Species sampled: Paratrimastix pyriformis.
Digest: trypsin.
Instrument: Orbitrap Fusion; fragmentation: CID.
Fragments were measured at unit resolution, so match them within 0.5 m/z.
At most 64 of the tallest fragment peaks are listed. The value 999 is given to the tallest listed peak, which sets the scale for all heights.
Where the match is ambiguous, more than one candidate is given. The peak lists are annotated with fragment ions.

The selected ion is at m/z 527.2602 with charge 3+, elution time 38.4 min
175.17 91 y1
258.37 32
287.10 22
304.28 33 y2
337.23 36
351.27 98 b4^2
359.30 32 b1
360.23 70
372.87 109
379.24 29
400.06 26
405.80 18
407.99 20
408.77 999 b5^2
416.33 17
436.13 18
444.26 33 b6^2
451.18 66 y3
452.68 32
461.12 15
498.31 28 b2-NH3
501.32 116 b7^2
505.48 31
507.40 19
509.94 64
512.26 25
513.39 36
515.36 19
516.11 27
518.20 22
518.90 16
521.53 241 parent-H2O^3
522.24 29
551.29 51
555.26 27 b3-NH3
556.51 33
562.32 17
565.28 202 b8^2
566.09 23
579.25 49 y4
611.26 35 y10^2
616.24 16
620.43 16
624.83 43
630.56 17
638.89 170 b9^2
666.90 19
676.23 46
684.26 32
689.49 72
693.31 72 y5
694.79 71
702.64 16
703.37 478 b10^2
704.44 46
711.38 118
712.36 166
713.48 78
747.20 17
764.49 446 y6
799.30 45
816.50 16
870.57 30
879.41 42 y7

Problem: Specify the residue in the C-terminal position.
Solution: R, arginine.

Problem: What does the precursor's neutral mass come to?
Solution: Subtract 1.00728 from the m/z and multiply the result by 3: 1578.759 Da.

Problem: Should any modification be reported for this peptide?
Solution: Yes, it has a TMT 6/10/11-plex tag on the N-terminus.

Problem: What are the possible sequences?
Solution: (+229.16)-ERGEDANQFER (0.99)